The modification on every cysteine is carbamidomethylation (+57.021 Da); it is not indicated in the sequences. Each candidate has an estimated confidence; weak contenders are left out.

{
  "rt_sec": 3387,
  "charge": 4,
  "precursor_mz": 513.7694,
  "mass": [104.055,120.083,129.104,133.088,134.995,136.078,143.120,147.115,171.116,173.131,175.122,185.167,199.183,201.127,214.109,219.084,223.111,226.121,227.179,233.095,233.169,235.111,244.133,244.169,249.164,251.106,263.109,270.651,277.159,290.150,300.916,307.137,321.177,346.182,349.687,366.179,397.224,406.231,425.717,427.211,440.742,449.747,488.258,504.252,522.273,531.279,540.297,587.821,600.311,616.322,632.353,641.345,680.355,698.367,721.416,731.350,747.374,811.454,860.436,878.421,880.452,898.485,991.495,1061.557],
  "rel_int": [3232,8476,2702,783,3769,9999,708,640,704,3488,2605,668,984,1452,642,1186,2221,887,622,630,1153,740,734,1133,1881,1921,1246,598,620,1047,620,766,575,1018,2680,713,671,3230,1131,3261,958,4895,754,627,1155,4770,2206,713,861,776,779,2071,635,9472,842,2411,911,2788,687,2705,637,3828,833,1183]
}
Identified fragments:
- imm(Y), 136.078
- y6, 698.367
- imm(F), 120.083
- y8²⁺, 449.747
- y9²⁺, 531.279
- y8, 898.485
- int(SL-CO), 173.131
- y3, 427.211
- imm(M), 104.055
- y7²⁺, 406.231
- y7, 811.454
- b8, 878.421
- y6²⁺, 349.687
- y1, 175.122
- b7, 731.350
- int(YS-CO), 223.111
- y4, 540.297
- y5, 641.345
- int(YS), 251.106
- int(LY-CO), 249.164
- int(SL), 201.127
- int(DF), 263.109
- a2, 219.084
- y9, 1061.557
- y14³⁺, 522.273
- y2, 290.150
- y8-H2O²⁺, 440.742
- b6, 616.322
- b4, 488.258
- int(DF-CO), 235.111
- int(DK), 244.133
- y10²⁺, 587.821
- b7²⁺, 366.179
- int(IG-CO), 143.120
- int(IG), 171.116
- y7-H2O²⁺, 397.224
- y3²⁺, 214.109
- y6-H2O, 680.355
- int(YS-H2O), 233.095
- int(LY), 277.159
- y4²⁺, 270.651
- y5²⁺, 321.177
Peptide call: MDKIGADFLYSLGTLHDR (99%)
Mods: none; Calculated monoisotopic mass: 2051.0146 Da; Precursor error: +16.5 ppm; Cleavages seen: 13 of 17; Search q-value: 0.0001; Source protein: Elongation factor G (fusA, A0A1D2JVD7); Taxon: Brochothrix thermosphacta; Observed mass: 2051.048 Da

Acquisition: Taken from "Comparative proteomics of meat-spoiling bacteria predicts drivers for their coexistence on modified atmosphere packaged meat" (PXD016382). Sample conditions: material: bacterial cells; medium: meat simulation medium; time: exponential growth phase. The digest was prepared with trypsin. Spectra were recorded on Q Exactive HF-X using HCD fragmentation.